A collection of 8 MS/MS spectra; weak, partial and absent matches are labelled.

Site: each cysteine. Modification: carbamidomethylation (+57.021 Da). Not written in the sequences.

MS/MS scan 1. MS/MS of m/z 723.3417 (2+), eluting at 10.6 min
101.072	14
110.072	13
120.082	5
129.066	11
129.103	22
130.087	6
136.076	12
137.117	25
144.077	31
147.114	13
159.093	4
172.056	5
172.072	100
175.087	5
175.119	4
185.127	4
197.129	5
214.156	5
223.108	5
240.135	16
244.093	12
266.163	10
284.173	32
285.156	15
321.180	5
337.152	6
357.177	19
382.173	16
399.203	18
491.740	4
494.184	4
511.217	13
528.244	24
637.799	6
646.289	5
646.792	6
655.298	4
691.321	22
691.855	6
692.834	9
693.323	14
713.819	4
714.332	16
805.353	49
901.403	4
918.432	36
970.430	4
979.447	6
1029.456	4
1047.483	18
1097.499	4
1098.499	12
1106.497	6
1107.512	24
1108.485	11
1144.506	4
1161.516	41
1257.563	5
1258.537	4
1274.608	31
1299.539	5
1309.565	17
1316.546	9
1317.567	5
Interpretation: [Carbamyl]-QLNEINYEDHK
Estimated probability: 0.90
Mods: carbamylation on the N-terminus
Error: +7.3 ppm
Interpreted peaks:
101.072	14	Imm-Q
110.072	13	Imm-H
120.082	5	unknown
129.066	11	unknown
129.103	22	y(1)-H2O
130.087	6	y(1)-NH3
136.076	12	Imm-Y
137.117	25	unknown
144.077	31	a(1)
147.114	13	y(1)
159.093	4	unknown
172.056	5	unknown
172.072	100	b(1)
175.087	5	unknown
175.119	4	unknown
185.127	4	unknown
197.129	5	unknown
214.156	5	unknown
223.108	5	unknown
240.135	16	unknown
244.093	12	int(NE)
266.163	10	y(2)-H2O
284.173	32	y(2)
285.156	15	b(2)
321.180	5	unknown
337.152	6	y(5)-H2O²⁺
357.177	19	int(LNE)
382.173	16	b(3)-NH3
399.203	18	b(3)
491.740	4	unknown
494.184	4	unknown
511.217	13	b(4)-NH3
528.244	24	b(4)
637.799	6	y(10)²⁺
646.289	5	unknown
646.792	6	unknown
655.298	4	unknown
691.321	22	unknown
691.855	6	unknown
692.834	9	unknown
693.323	14	unknown
713.819	4	unknown
714.332	16	prec-H2O²⁺
805.353	49	y(6)
901.403	4	b(7)-NH3
918.432	36	b(7)
970.430	4	unknown
979.447	6	unknown
1029.456	4	b(8)-H2O
1047.483	18	b(8)
1097.499	4	unknown
1098.499	12	unknown
1106.497	6	unknown
1107.512	24	unknown
1108.485	11	unknown
1144.506	4	b(9)-H2O
1161.516	41	y(9)
1257.563	5	y(10)-NH3
1258.537	4	unknown
1274.608	31	y(10)
1299.539	5	unknown
1309.565	17	unknown
1316.546	9	unknown
1317.567	5	unknown

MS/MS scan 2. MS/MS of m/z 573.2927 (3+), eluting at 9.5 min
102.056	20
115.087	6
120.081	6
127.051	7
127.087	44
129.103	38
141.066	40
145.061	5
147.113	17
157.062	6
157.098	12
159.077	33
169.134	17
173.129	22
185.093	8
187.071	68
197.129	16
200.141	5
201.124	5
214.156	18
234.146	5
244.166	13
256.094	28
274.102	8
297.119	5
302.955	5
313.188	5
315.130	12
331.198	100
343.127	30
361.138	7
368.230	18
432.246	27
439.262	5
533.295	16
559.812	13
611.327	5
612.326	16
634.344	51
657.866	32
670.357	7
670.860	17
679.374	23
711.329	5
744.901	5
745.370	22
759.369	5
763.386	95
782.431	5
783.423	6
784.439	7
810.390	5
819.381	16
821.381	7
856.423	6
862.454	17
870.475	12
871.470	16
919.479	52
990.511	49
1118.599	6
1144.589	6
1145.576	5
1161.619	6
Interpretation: ADSSPVK[Carbamyl]AGVETTTPSK
Estimated probability: 0.95
Mods: carbamylation on K7
Error: +1.9 ppm
Interpreted peaks:
102.056	20	Imm-E
115.087	6	unknown
120.081	6	unknown
127.051	7	unknown
127.087	44	unknown
129.103	38	y(1)-H2O
141.066	40	unknown
145.061	5	unknown
147.113	17	y(1)
157.062	6	unknown
157.098	12	y(3)-H2O²⁺
159.077	33	a(2)
169.134	17	int(PV-CO)
173.129	22	unknown
185.093	8	int(SP)
187.071	68	b(2)
197.129	16	int(PV)
200.141	5	unknown
201.124	5	unknown
214.156	18	unknown
234.146	5	y(2)
244.166	13	unknown
256.094	28	b(3)-H2O
274.102	8	b(3)
297.119	5	unknown
302.955	5	unknown
313.188	5	y(3)-H2O
315.130	12	unknown
331.198	100	y(3)
343.127	30	b(4)-H2O
361.138	7	b(4)
368.230	18	int(PVK[Carbamyl])
432.246	27	y(4)
439.262	5	unknown
533.295	16	y(5)
559.812	13	unknown
611.327	5	unknown
612.326	16	unknown
634.344	51	y(6)
657.866	32	unknown
670.357	7	y(13)-H2O²⁺
670.860	17	y(13)-NH3²⁺
679.374	23	y(13)²⁺
711.329	5	b(7)-NH3
744.901	5	unknown
745.370	22	y(7)-H2O
759.369	5	unknown
763.386	95	y(7)
782.431	5	unknown
783.423	6	unknown
784.439	7	unknown
810.390	5	unknown
819.381	16	unknown
821.381	7	unknown
856.423	6	b(9)
862.454	17	y(8)
870.475	12	unknown
871.470	16	unknown
919.479	52	y(9)
990.511	49	y(10)
1118.599	6	unknown
1144.589	6	y(11)-NH3
1145.576	5	unknown
1161.619	6	y(11)

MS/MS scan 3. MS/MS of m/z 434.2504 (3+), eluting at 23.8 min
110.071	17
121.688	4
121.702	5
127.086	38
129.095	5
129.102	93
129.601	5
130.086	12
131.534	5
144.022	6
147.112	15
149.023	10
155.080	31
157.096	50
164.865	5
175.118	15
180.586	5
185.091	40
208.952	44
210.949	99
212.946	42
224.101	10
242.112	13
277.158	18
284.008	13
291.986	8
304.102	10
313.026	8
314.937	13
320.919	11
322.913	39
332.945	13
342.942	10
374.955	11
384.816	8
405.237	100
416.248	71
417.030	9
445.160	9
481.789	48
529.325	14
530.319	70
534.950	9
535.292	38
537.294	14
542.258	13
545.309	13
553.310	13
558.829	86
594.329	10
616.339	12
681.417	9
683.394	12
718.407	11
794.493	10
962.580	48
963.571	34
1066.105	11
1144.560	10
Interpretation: SPGPPALKHPATK
Estimated probability: 0.99
Mods: none
Error: -0.4 ppm
Interpreted peaks:
110.071	17	Imm-H
121.688	4	unknown
121.702	5	unknown
127.086	38	int(PG-CO)
129.095	5	unknown
129.102	93	y(1)-H2O
129.601	5	unknown
130.086	12	y(1)-NH3
131.534	5	unknown
144.022	6	unknown
147.112	15	y(1)
149.023	10	unknown
155.080	31	int(PG)
157.096	50	a(2)
164.865	5	unknown
175.118	15	unknown
180.586	5	unknown
185.091	40	b(2)
208.952	44	unknown
210.949	99	unknown
212.946	42	unknown
224.101	10	b(3)-H2O
242.112	13	b(3)
277.158	18	y(5)²⁺
284.008	13	unknown
291.986	8	unknown
304.102	10	unknown
313.026	8	unknown
314.937	13	unknown
320.919	11	unknown
322.913	39	unknown
332.945	13	unknown
342.942	10	unknown
374.955	11	unknown
384.816	8	unknown
405.237	100	y(12)³⁺
416.248	71	y(4)
417.030	9	unknown
445.160	9	unknown
481.789	48	y(9)²⁺
529.325	14	unknown
530.319	70	y(10)²⁺
534.950	9	unknown
535.292	38	y(5)-H2O
537.294	14	unknown
542.258	13	unknown
545.309	13	unknown
553.310	13	y(5)
558.829	86	y(11)²⁺
594.329	10	unknown
616.339	12	unknown
681.417	9	y(6)
683.394	12	unknown
718.407	11	unknown
794.493	10	y(7)
962.580	48	y(9)
963.571	34	unknown
1066.105	11	unknown
1144.560	10	unknown

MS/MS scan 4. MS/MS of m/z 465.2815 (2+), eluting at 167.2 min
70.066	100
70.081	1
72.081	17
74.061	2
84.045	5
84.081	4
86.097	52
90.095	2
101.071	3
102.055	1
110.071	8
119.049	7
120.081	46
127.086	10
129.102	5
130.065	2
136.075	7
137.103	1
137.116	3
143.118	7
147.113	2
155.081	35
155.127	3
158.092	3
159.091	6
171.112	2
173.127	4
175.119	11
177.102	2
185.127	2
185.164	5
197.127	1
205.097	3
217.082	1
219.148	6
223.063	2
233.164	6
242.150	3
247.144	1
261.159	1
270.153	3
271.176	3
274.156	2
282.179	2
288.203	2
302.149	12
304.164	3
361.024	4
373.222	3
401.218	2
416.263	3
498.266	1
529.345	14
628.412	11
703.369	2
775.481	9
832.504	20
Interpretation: PGFVIQLR
Estimated probability: 0.99
Mods: none
Error: -1.1 ppm
Interpreted peaks:
70.066	100	Imm-P
70.081	1	unknown
72.081	17	Imm-V
74.061	2	unknown
84.045	5	Imm-Q-NH3
84.081	4	unknown
86.097	52	Imm-L/I
90.095	2	unknown
101.071	3	Imm-Q
102.055	1	unknown
110.071	8	unknown
119.049	7	unknown
120.081	46	Imm-F
127.086	10	a(2)
129.102	5	unknown
130.065	2	unknown
136.075	7	unknown
137.103	1	unknown
137.116	3	unknown
143.118	7	unknown
147.113	2	unknown
155.081	35	b(2)
155.127	3	unknown
158.092	3	y(1)-NH3
159.091	6	unknown
171.112	2	unknown
173.127	4	unknown
175.119	11	y(1)
177.102	2	int(GF-CO)
185.127	2	unknown
185.164	5	unknown
197.127	1	unknown
205.097	3	int(GF)
217.082	1	unknown
219.148	6	int(FV-CO)
223.063	2	unknown
233.164	6	unknown
242.150	3	int(IQ)
247.144	1	int(FV)
261.159	1	unknown
270.153	3	unknown
271.176	3	y(2)-NH3
274.156	2	a(3)
282.179	2	unknown
288.203	2	y(2)
302.149	12	b(3)
304.164	3	int(GFV)
361.024	4	unknown
373.222	3	a(4)
401.218	2	b(4)
416.263	3	y(3)
498.266	1	unknown
529.345	14	y(4)
628.412	11	y(5)
703.369	2	unknown
775.481	9	y(6)
832.504	20	y(7)

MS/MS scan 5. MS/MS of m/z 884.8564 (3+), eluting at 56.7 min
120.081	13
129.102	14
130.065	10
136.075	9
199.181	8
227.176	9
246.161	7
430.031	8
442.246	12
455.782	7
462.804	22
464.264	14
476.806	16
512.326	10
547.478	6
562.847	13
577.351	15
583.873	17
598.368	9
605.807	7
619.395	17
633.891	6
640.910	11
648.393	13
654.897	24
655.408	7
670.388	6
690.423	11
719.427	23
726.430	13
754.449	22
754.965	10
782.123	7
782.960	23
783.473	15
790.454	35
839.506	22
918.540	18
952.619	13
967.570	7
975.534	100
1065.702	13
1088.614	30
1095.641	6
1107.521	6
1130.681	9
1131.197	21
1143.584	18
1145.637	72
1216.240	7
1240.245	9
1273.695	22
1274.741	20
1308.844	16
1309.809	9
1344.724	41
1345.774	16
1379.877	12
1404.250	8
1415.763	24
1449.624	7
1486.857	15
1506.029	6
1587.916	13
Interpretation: GRLDGKVIILTAAAQGIGQAAALAFAR
Estimated probability: 0.90
Mods: none
Error: +9.0 ppm
Interpreted peaks:
120.081	13	Imm-F
129.102	14	unknown
130.065	10	unknown
136.075	9	unknown
199.181	8	int(II-CO)
227.176	9	int(II)
246.161	7	unknown
430.031	8	unknown
442.246	12	b(4)
455.782	7	unknown
462.804	22	unknown
464.264	14	y(4)
476.806	16	b(9)²⁺
512.326	10	unknown
547.478	6	unknown
562.847	13	unknown
577.351	15	y(5)
583.873	17	b(11)²⁺
598.368	9	unknown
605.807	7	unknown
619.395	17	b(12)²⁺
633.891	6	unknown
640.910	11	unknown
648.393	13	y(6)
654.897	24	b(13)²⁺
655.408	7	unknown
670.388	6	unknown
690.423	11	b(14)²⁺
719.427	23	y(7)
726.430	13	b(7)
754.449	22	b(15)²⁺
754.965	10	unknown
782.123	7	unknown
782.960	23	b(16)²⁺
783.473	15	unknown
790.454	35	y(8)
839.506	22	b(8)
918.540	18	unknown
952.619	13	unknown
967.570	7	b(20)²⁺
975.534	100	y(10)
1065.702	13	unknown
1088.614	30	y(11)
1095.641	6	unknown
1107.521	6	unknown
1130.681	9	b(24)²⁺
1131.197	21	unknown
1143.584	18	unknown
1145.637	72	y(12)
1216.240	7	unknown
1240.245	9	unknown
1273.695	22	y(13)
1274.741	20	unknown
1308.844	16	unknown
1309.809	9	unknown
1344.724	41	y(14)
1345.774	16	unknown
1379.877	12	unknown
1404.250	8	unknown
1415.763	24	y(15)
1449.624	7	unknown
1486.857	15	unknown
1506.029	6	unknown
1587.916	13	unknown

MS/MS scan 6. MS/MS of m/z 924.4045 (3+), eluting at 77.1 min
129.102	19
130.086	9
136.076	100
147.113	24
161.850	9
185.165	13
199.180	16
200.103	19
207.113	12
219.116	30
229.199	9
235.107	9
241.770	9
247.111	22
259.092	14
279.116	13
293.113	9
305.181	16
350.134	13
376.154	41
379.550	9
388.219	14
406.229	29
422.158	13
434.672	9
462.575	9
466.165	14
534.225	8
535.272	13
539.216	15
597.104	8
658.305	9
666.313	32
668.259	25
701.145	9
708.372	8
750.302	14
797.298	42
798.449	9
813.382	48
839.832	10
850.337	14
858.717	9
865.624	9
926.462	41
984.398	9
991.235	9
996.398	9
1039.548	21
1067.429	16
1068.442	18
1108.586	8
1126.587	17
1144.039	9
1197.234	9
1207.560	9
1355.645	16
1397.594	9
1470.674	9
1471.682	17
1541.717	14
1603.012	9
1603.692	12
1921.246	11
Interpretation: M[Oxidation]VEYEEAQAYADDNSLLFMETSAK
Estimated probability: 0.99
Mods: oxidation on M1
Error: -2.6 ppm
Interpreted peaks:
129.102	19	y(1)-H2O
130.086	9	y(1)-NH3
136.076	100	Imm-Y
147.113	24	y(1)
161.850	9	unknown
185.165	13	unknown
199.180	16	unknown
200.103	19	int(AQ)
207.113	12	int(AY-CO)
219.116	30	a(2)
229.199	9	unknown
235.107	9	int(AY)
241.770	9	unknown
247.111	22	b(2)
259.092	14	int(EE)
279.116	13	int(FM)
293.113	9	int(EY)
305.181	16	y(3)
350.134	13	int(YAD)
376.154	41	b(3)
379.550	9	unknown
388.219	14	y(4)-H2O
406.229	29	y(4)
422.158	13	int(EYE)
434.672	9	unknown
462.575	9	unknown
466.165	14	unknown
534.225	8	unknown
535.272	13	y(5)
539.216	15	b(4)
597.104	8	unknown
658.305	9	unknown
666.313	32	y(6)
668.259	25	b(5)
701.145	9	unknown
708.372	8	unknown
750.302	14	unknown
797.298	42	b(6)
798.449	9	unknown
813.382	48	y(7)
839.832	10	unknown
850.337	14	b(7)-H2O
858.717	9	unknown
865.624	9	unknown
926.462	41	y(8)
984.398	9	unknown
991.235	9	unknown
996.398	9	b(8)
1039.548	21	y(9)
1067.429	16	b(9)
1068.442	18	unknown
1108.586	8	unknown
1126.587	17	y(10)
1144.039	9	unknown
1197.234	9	unknown
1207.560	9	unknown
1355.645	16	y(12)
1397.594	9	unknown
1470.674	9	y(13)
1471.682	17	unknown
1541.717	14	y(14)
1603.012	9	unknown
1603.692	12	unknown
1921.246	11	unknown

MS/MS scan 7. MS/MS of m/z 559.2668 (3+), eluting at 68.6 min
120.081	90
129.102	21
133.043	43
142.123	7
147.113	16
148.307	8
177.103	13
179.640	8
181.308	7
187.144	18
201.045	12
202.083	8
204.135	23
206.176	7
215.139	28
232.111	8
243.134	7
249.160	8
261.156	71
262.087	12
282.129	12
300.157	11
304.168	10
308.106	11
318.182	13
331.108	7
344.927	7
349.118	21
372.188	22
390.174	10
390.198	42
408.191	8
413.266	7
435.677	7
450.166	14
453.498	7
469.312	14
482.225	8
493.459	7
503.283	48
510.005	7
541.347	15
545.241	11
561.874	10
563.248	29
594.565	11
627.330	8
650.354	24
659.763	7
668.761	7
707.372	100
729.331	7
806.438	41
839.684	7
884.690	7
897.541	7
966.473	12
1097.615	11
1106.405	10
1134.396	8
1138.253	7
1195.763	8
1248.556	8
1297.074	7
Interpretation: ITSNM[Oxidation]FCVGFLEGGK
Estimated probability: 0.65
Also possible: ITNSM[Oxidation]FCVGFLEGGK 0.25
The fragments do not clearly separate these candidates.
Interpreted peaks (first sequence):
120.081	90	Imm-F
129.102	21	y(1)-H2O
133.043	43	Imm-C(cam)
142.123	7	unknown
147.113	16	y(1)
148.307	8	unknown
177.103	13	unknown
179.640	8	unknown
181.308	7	unknown
187.144	18	a(2)
201.045	12	unknown
202.083	8	int(SN)
204.135	23	y(2)
206.176	7	unknown
215.139	28	b(2)
232.111	8	unknown
243.134	7	int(LE)
249.160	8	unknown
261.156	71	y(3)
262.087	12	int(NM[Oxidation])
282.129	12	unknown
300.157	11	int(LEG)
304.168	10	int(VGF)
308.106	11	int(FC)
318.182	13	int(GFL)
331.108	7	int(SNM[Oxidation]-H2O)
344.927	7	unknown
349.118	21	int(SNM[Oxidation])
372.188	22	y(4)-H2O
390.174	10	unknown
390.198	42	y(4)
408.191	8	unknown
413.266	7	unknown
435.677	7	unknown
450.166	14	int(TSNM[Oxidation])
453.498	7	unknown
469.312	14	unknown
482.225	8	unknown
493.459	7	unknown
503.283	48	y(5)
510.005	7	unknown
541.347	15	unknown
545.241	11	b(5)-H2O
561.874	10	unknown
563.248	29	b(5)
594.565	11	unknown
627.330	8	unknown
650.354	24	y(6)
659.763	7	unknown
668.761	7	unknown
707.372	100	y(7)
729.331	7	unknown
806.438	41	y(8)
839.684	7	unknown
884.690	7	unknown
897.541	7	unknown
966.473	12	y(9)
1097.615	11	unknown
1106.405	10	unknown
1134.396	8	unknown
1138.253	7	unknown
1195.763	8	unknown
1248.556	8	unknown
1297.074	7	unknown

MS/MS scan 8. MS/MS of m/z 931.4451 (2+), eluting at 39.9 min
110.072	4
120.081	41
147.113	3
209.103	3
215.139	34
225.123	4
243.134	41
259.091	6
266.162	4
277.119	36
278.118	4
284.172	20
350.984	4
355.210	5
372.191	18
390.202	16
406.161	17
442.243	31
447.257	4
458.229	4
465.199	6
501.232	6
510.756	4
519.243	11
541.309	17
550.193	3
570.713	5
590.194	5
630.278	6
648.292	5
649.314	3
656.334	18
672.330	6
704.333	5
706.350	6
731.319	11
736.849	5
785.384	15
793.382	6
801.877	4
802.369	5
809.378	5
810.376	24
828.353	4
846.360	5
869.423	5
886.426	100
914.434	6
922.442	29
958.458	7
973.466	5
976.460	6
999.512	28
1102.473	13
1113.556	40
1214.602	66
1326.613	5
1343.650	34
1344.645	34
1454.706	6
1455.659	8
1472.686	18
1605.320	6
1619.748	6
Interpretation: ELFEETNITEDVSAHK
Estimated probability: 0.99
Mods: none
Error: +0.8 ppm
Interpreted peaks:
110.072	4	Imm-H
120.081	41	Imm-F
147.113	3	y(1)
209.103	3	int(AH)
215.139	34	a(2)
225.123	4	b(2)-H2O
243.134	41	b(2)
259.091	6	int(EE)
266.162	4	y(2)-H2O
277.119	36	int(FE)
278.118	4	unknown
284.172	20	y(2)
350.984	4	unknown
355.210	5	y(3)
372.191	18	b(3)-H2O
390.202	16	b(3)
406.161	17	int(FEE)
442.243	31	y(4)
447.257	4	unknown
458.229	4	unknown
465.199	6	unknown
501.232	6	b(4)-H2O
510.756	4	unknown
519.243	11	b(4)
541.309	17	y(5)
550.193	3	unknown
570.713	5	unknown
590.194	5	unknown
630.278	6	b(5)-H2O
648.292	5	b(5)
649.314	3	unknown
656.334	18	y(6)
672.330	6	y(12)²⁺
704.333	5	unknown
706.350	6	unknown
731.319	11	b(6)-H2O
736.849	5	y(13)²⁺
785.384	15	y(7)
793.382	6	unknown
801.877	4	y(14)-NH3²⁺
802.369	5	unknown
809.378	5	unknown
810.376	24	y(14)²⁺
828.353	4	unknown
846.360	5	b(7)-NH3
869.423	5	unknown
886.426	100	y(8)
914.434	6	unknown
922.442	29	prec-H2O²⁺
958.458	7	b(8)-H2O
973.466	5	unknown
976.460	6	b(8)
999.512	28	y(9)
1102.473	13	unknown
1113.556	40	y(10)
1214.602	66	y(11)
1326.613	5	y(12)-NH3
1343.650	34	y(12)
1344.645	34	y(12) iso1
1454.706	6	unknown
1455.659	8	y(13)-NH3
1472.686	18	y(13)
1605.320	6	unknown
1619.748	6	y(14)

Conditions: Biological source: Homo sapiens. The digestion used trypsin. Fragmentation = HCD.